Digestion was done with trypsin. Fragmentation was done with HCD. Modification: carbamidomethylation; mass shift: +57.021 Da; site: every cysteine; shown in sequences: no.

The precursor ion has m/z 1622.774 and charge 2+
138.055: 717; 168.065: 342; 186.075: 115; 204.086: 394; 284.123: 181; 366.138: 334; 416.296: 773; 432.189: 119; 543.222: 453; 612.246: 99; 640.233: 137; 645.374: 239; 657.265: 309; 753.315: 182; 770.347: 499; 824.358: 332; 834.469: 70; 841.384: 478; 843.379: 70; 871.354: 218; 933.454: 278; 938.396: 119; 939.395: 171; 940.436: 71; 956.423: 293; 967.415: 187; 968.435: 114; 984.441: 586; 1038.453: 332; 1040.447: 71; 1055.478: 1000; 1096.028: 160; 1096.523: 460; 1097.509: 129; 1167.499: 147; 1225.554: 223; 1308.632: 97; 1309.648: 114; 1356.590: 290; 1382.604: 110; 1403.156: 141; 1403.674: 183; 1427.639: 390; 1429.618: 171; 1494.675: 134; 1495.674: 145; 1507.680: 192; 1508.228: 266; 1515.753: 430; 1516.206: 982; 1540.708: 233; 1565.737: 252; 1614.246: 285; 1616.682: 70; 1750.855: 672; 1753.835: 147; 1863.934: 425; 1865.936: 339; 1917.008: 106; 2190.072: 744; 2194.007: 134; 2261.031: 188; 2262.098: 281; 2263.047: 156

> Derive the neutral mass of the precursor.
Take the m/z, subtract 1.00728, multiply what remains by 2, and you get 3243.533 Da.

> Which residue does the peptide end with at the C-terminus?
K, that is, lysine.

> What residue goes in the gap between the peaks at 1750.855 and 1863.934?
Spacing 113.079 -> leucine or isoleucine (L/I), residue mass 113.084.

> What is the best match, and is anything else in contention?
DVPEGMQNLAPNDLPLLAMEYCQGGDLRK
Estimated confidence: very strong

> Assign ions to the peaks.
m/z 416.296: y3
m/z 645.374: y6
m/z 933.454: y8
m/z 1096.523: y9
m/z 1225.554: y10
m/z 1356.590: y11
m/z 1427.639: y12
m/z 1540.708: y13
m/z 1750.855: y15
m/z 1863.934: y16
m/z 2190.072: y19
m/z 1308.632: y23 2+
m/z 1515.753: y27 2+
m/z 871.354: b8
m/z 984.441: b9
m/z 1055.478: b10
m/z 1494.675: b14
m/z 967.415: b9-NH3
m/z 1038.453: b10-NH3
m/z 1614.246: precursor-NH3 2+
m/z 284.123: PEG internal
m/z 543.222: PEGMQ internal
m/z 657.265: PEGMQN internal
m/z 1495.674: b14 isotope